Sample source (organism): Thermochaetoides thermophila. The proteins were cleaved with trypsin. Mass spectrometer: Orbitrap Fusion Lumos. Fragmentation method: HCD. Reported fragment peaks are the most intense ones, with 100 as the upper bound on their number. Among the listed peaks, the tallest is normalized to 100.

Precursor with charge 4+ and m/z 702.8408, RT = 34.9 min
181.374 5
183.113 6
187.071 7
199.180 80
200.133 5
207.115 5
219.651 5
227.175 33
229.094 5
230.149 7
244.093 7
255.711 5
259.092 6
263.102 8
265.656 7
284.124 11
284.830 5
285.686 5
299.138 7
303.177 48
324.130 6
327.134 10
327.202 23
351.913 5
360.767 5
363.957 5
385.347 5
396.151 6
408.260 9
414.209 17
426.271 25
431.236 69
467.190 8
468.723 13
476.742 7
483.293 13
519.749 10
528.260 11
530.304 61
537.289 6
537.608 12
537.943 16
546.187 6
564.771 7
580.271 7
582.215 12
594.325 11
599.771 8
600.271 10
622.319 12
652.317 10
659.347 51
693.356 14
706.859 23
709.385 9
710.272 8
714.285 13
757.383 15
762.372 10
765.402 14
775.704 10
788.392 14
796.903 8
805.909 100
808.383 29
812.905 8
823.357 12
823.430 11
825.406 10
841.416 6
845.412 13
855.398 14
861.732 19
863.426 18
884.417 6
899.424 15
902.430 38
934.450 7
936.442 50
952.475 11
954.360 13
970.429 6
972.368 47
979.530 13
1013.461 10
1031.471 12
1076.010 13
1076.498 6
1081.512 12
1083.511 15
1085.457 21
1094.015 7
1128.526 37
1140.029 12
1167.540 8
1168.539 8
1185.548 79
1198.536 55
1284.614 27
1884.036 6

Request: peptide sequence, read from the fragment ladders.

Precursor (4+) at m/z 702.8408: neutral mass 2807.334 Da.

y series, read from the C-terminus, beginning at water plus a proton (19.018):
y? 303.177: +284.159 = maybe Q + R; order not shown
y? 431.236: +128.059 = Q
y? 530.304: +99.068 = V
y? 659.347: +129.043 = E
y? 788.392: +129.045 = E
y? 845.412: +57.020 = G
y? 902.430: +57.018 = G
y? 1031.471: +129.041 = E
y? 1128.526: +97.055 = P
y? 1185.548: +57.022 = G
y? 1284.614: +99.066 = V
Subtract the last y ion from the whole peptide (MH+): 1523.73 = a gap (residues unknown)

b ions: N-terminus first, starting mass one proton (1.007):
b2 227.175: +226.168 = a mass that would fit L/I + L/I
b? 622.319: +395.144 = a gap (residues unknown)
b? 693.356: +71.037 = A
b? 808.383: +115.027 = D
b? 936.442: +128.059 = Q
b? 1083.511: +147.069 = F
b? 1198.536: +115.025 = D

Between the cleavages of b 1198.536 and y 1284.614, by the precursor mass: 326.20 = a gap (residues unknown)

Result: [226.168 Da][395.144 Da]ADQFD[326.20 Da]VGPEGGEEVQ[284.159 Da], incomplete where a mass is shown.

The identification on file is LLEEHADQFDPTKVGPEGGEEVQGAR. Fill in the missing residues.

The gap of 226.168 is LL, calculated 226.168.
The gap of 395.144 is EEH, calculated 395.144.
The gap of 326.20 is PTK, calculated 326.195.
The gap of 284.159 is GAR, calculated 284.160.
Total: 2807.336 Da calculated, 2807.334 Da from the precursor.

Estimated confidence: almost certain
Annotated peaks: 187.07 is int(AD), 199.18 is a2, 227.18 is b2, 230.15 is int(TK), 244.09 is int(DQ), 259.09 is int(EE), 263.10 is int(FD), 265.66 is y5(2+), 284.12 is int(GPE), 303.18 is y3, 324.13 is int(HAD), 327.20 is int(PTK), 396.15 is int(EEH), 414.21 is y4-NH3, 426.27 is int(PTKV), 431.24 is y4, 467.19 is int(EEHA), 468.72 is b8(2+), 483.29 is int(PTKVG), 530.30 is y5, 537.61 is y16(3+), 537.94 is y16(3+) iso1, 564.77 is y11(2+), 594.33 is a5, 599.77 is b10(2+), 600.27 is b10(2+) iso1, 622.32 is b5, 659.35 is y6, 693.36 is b6, 706.86 is y14(2+), 757.38 is y15(2+), 788.39 is y7, 796.90 is y16-H2O(2+), 805.91 is y16(2+), 808.38 is b7, 845.41 is y8, 863.43 is y17(2+), 884.42 is y9-H2O, 902.43 is y9, 936.44 is b8, 1013.46 is y10-H2O, 1031.47 is y10, 1083.51 is b9, 1094.02 is y21(2+), 1128.53 is y11, 1140.03 is b21(2+), 1167.54 is y12-H2O, 1168.54 is y12-H2O iso1, 1185.55 is y12, 1198.54 is b10, 1284.61 is y13